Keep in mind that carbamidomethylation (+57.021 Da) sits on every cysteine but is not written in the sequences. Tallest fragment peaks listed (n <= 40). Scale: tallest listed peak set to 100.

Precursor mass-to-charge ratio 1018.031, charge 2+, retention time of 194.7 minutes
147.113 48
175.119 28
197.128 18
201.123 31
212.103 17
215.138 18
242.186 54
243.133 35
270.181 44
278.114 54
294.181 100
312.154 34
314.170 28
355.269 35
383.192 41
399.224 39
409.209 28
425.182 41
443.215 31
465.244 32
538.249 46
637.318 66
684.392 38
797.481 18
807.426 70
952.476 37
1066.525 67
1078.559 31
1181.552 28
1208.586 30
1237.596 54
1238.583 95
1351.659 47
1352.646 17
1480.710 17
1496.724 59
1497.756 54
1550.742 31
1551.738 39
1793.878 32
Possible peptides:
- LKLEAELGN(deam)MQGLVEDFK	leaning, 80%
- LKLEAELGNMQ(deam)GLVEDFK	doubtful, 5%
Positional isomers that this scan does not fully resolve.
Neutral mass: 2034.047 Da
Fragment assignments (first sequence):
147.113	y1+
294.181	y2+
409.209	y3+
538.249	y4+
637.318	y5+
807.426	y7+
1066.525	y9+
1181.552	y10+
1238.583	y11+
1351.659	y12+
1480.710	y13+
1551.738	y14+
1793.878	y16+
242.186	b2+
355.269	b3+
684.392	b6+
797.481	b7+
952.476	y17-H2O++
215.138	internal LE-CO
243.133	internal LE
270.181	internal GLV
314.170	internal LEA
399.224	internal GLVE
443.215	internal LEAE

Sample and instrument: The sample was taken from Homo sapiens. Conditions of this sample: material: colon mucosa biopsy; clinical group: rheumatoid arthritis, gastrointestinal healthy; method: label-free LC-MS/MS, Q Exactive Plus, positive DDA. Digestion protease: trypsin. Fragmentation: HCD.